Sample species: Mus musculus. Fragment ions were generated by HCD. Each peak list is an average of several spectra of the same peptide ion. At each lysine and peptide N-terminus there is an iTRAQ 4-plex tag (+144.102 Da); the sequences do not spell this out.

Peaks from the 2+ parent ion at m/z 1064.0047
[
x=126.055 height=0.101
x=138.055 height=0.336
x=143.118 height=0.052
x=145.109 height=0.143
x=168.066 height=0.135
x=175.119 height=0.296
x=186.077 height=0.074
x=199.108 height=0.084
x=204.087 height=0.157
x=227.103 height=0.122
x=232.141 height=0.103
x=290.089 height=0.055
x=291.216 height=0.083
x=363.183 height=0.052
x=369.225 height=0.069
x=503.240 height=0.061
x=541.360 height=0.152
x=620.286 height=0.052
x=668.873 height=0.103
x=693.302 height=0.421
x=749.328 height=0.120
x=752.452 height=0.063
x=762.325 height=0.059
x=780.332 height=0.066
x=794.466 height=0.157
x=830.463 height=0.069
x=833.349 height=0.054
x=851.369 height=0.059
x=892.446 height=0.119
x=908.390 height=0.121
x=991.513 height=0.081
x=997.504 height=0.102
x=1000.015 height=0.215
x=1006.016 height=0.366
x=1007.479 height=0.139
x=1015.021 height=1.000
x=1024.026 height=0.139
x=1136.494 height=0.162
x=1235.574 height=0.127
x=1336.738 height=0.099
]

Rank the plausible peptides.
{"SMGTGDSAGVEVPSS[Phospho]PLRR": 0.90, "SMGTGDSAGVEVPS[Phospho]SPLRR": 0.10}
The fragments leave the site open.

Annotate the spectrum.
{"p-H3PO4²⁺": 1015.02, "b_6": 693.30, "y_1": 175.12, "b_11": 1136.49, "y_7-H3PO4": 794.47, "y_4": 541.36, "cleaved tag": 145.11, "b_12": 1235.57, "b_9": 908.39, "y_7": 892.45, "b_1": 232.14, "y_13-H3PO4²⁺": 668.87, "y_13-H3PO4": 1336.74, "y_8": 991.51, "b_7": 780.33, "b_4-H2O": 503.24, "b_8": 851.37, "b_7-H2O": 762.33, "b_8-H2O": 833.35, "b_2": 363.18}

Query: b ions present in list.
b1, b2, b6, b7, b8, b9, b11 and b12.

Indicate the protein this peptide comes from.
Zinc finger C3HC-type protein 1 (Zc3hc1, Q80YV2), residues 380 to 398.

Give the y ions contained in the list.
y1, y4, y7 and y8.

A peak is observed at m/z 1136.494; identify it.
The peak at m/z 1136.494 is b_11: the first 11 residues (SMGTGDSAGVE), charge 1+.